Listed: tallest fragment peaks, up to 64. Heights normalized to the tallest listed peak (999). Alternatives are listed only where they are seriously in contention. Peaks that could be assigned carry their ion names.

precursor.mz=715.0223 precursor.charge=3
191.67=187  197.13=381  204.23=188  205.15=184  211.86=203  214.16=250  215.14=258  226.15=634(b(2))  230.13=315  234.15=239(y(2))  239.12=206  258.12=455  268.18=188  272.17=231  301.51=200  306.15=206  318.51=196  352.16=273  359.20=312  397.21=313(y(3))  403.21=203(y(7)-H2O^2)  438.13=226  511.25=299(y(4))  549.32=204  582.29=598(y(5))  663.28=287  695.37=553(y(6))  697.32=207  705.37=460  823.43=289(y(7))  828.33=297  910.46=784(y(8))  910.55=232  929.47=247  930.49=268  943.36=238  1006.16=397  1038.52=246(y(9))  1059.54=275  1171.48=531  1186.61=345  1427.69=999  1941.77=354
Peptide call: KPHLNNEGTNQSQLANYSK (0.99)
Modified residues: none | Matched intensity: 30% | Bonds covered: 9 of 18 | Organism: Saccharomyces cerevisiae | Neutral mass: 2142.045 Da | Residues whose order the peaks leave open: K1-P2, H3-N10, S18-K19

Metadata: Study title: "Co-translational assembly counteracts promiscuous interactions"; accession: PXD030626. Sample: Saccharomyces cerevisiae. Recorded for this sample: material: affinity pull-down eluate. Enzymatic digestion was performed using trypsin. Acquisition instrument: Orbitrap Fusion Lumos. Fragment peaks have been charge-reduced to 1+ wherever their charge could be determined.